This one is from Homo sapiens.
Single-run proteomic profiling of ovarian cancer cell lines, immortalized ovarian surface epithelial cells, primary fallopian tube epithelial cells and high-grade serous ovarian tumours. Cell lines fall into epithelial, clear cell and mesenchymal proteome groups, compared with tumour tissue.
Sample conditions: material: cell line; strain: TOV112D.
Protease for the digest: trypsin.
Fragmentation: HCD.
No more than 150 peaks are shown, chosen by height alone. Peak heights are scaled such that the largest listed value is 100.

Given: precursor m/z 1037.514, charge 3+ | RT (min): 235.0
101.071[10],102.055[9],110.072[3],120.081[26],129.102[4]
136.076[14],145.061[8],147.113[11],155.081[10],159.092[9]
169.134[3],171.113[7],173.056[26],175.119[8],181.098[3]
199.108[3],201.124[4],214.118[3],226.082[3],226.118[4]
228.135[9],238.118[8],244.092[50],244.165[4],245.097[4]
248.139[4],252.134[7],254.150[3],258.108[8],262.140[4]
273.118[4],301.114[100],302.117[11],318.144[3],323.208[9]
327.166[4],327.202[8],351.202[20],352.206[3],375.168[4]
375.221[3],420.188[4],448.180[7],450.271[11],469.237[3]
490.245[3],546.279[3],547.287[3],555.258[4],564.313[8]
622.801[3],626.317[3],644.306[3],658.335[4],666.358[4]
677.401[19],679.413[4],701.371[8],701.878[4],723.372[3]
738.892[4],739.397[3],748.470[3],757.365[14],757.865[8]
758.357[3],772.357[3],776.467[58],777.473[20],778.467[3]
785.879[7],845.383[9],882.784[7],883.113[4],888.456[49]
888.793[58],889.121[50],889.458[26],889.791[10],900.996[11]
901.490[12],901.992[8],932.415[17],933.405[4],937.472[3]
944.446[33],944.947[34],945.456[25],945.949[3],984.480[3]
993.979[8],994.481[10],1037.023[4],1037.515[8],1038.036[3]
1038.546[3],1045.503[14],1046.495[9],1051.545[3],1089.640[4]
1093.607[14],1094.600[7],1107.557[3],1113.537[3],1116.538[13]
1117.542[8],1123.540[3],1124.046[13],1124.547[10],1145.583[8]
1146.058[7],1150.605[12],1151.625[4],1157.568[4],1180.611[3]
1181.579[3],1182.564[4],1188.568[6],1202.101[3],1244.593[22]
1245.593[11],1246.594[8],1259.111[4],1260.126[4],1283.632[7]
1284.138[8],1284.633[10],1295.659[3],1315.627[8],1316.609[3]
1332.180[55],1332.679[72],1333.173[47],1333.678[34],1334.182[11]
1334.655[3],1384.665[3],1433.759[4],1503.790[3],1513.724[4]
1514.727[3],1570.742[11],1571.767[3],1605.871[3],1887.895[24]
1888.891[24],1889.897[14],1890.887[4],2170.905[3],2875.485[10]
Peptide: [+43.0058]-EAGFPPGVVNIVPGYGPTAGAAISSHMDIDK
Reliability: firm
Chemical formula: C138H212N36O44S
Monoisotopic mass: 3109.5179 Da
Bonds covered: 21 of 30
Taxon: Homo sapiens
Order not fixed by the main ion series: P6-V9, N10-I11, P13-Y15, P17-T18, G20-A21, H26-M27
Assigned peaks: immonium E at 102.055 | immonium H at 110.072 | immonium F at 120.081 | y1-H2O at 129.102 | immonium Y at 136.076 | a1 at 145.061 | y1 at 147.113 | PG internal at 155.081 | PT-CO internal at 171.113 | b1 at 173.056 | PT-H2O internal at 181.098 | PT internal at 199.108 | IS internal at 201.124 | VN internal at 214.118 | b2-H2O at 226.082 | NI internal at 228.135 | b2 at 244.092 | b2 M+1 at 245.097 | PPG internal at 252.134 | PGV internal at 254.150 | y2 at 262.140 | a3 at 273.118 | b3 at 301.114 | b3 M+1 at 302.117 | PGY internal at 318.144 | GPTA internal at 327.166 | VNI internal at 327.202 | PPGV internal at 351.202 | PPGV internal M+1 at 352.206 | PGYG internal at 375.168 | y3 at 375.221 | a4 at 420.188 | b4 at 448.180 | PPGVV internal at 450.271 | PTAGAA internal at 469.237 | y4 at 490.245 | PPGVVN internal at 564.313 | y12++ at 622.801 | y15++ at 757.365 | y15++ M+1 at 757.865 | y6 at 758.357 | y16++ at 785.879 | y7 at 845.383 | y8 at 932.415 | y28+++ at 937.472 | y19++ at 944.446 | y19++ M+1 at 944.947 | y19++ M+2 at 945.456 | y19++ M+3 at 945.949 | y20++ at 993.979 | y20++ M+1 at 994.481 | parent+++ at 1037.515 | y9 at 1045.503 | y22++ at 1107.557 | y10 at 1116.538 | y10 M+1 at 1117.542 | y12 at 1244.593 | y12 M+1 at 1245.593 | y12 M+2 at 1246.594 | y26++ at 1283.632 | y26++ M+1 at 1284.138 | y26++ M+2 at 1284.633 | y13 at 1315.627 | y27++ at 1332.180 | y27++ M+1 at 1332.679 | y27++ M+2 at 1333.173 | y27++ M+3 at 1333.678 | y15 at 1513.724 | y15 M+1 at 1514.727 | y16 at 1570.742 | y19 at 1887.895 | y19 M+1 at 1888.891 | y19 M+2 at 1889.897 | y19 M+3 at 1890.887